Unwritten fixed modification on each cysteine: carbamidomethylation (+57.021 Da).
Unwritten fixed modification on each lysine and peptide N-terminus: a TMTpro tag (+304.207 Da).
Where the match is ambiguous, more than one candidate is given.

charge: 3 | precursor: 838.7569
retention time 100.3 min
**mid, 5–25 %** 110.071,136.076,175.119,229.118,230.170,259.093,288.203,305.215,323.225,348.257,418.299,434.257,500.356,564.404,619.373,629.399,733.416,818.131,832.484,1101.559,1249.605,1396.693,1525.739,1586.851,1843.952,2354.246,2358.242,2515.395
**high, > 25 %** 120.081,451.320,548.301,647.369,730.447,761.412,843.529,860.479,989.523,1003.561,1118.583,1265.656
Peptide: ENVNVEEMFN[+0.9840]CITELVLR (confidence 99%)
Modifications: deamidation on N10 | Elemental formula: C102[13C]7H177N25[15N]2O36S2 | Theoretical neutral mass: 2513.2467 Da | Error: +0.9 ppm | Matched intensity: 66% | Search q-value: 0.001 | Protein: Ras-related protein Rab-35 (Rab35, Q5U316) | Stretches of unproven order: E7-M8, F9-N10, L15-V16
Ion assignments: imm. F (120.081) | y_1 (175.119) | internal-VE (229.118) | internal-EE (259.093) | y_2 (288.203) | intact tag (305.215) | b_1 (434.257) | y_4 (500.356) | b_2 (548.301) | a_3 (619.373) | y_5 (629.399) | b_3 (647.369) | y_6 (730.447) | a_4 (733.416) | b_4 (761.412) | a_5 (832.484) | y_7 (843.529) | b_5 (860.479) | b_6 (989.523) | y_8 (1003.561) | b_8 (1249.605) | y_10 (1265.656) | y_12 (1525.739)

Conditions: The origin of the sample is Rattus norvegicus. The sample: material: hippocampus; time: aged (70 weeks old at start); tmt mix: ethanol gavage and water gavage rats; fraction: 20. Protease used: trypsin. The mass spectrometer was Q Exactive HF.